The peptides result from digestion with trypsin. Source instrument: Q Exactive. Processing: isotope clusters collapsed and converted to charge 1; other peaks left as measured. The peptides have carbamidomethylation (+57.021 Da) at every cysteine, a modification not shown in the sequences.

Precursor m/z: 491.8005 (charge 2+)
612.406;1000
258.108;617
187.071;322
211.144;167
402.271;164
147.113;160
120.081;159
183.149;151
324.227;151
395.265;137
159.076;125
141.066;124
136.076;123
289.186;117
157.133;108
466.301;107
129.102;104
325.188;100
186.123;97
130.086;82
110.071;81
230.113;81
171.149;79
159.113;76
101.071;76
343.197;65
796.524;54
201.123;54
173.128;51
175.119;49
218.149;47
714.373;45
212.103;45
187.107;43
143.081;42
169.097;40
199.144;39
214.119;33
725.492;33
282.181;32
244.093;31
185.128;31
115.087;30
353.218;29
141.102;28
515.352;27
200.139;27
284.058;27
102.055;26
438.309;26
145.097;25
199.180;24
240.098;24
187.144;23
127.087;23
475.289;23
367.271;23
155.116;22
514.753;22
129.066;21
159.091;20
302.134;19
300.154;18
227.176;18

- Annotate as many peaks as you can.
  y(1) at 147.113, y(2) at 218.149, y(3) at 289.186, y(4) at 402.271, y(5) at 515.352, y(6) at 612.406, y(7) at 725.492, y(8) at 796.524, b(2) at 187.071, b(3) at 258.108, y(1)-H2O at 129.102, y(1)-NH3 at 130.086, y(2)-H2O at 200.139, y(2)-NH3 at 201.123, b(3)-H2O at 240.098, a(2) at 159.076, a(3) at 230.113, int. AA-CO at 115.087, int. AA at 143.081, int. AI-CO at 157.133, int. IP-CO at 183.149, int. AI at 185.128, int. IL-CO at 199.180, int. IP at 211.144, int. IL at 227.176, int. AIP at 282.181, int. DAI at 300.154, int. IPI at 324.227, int. AIPI at 395.265, int. PILAA at 466.301

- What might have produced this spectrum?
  {"ADAIPILAAK": 0.99}

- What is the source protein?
  Nebulin isoform X1 (neb, A0AC58GGB3), residues 1284 to 1293.

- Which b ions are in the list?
  b2 and b3.

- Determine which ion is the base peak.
  At m/z 612.406: y(6), corresponding to the last 6 residues (PILAAK), charge 1+.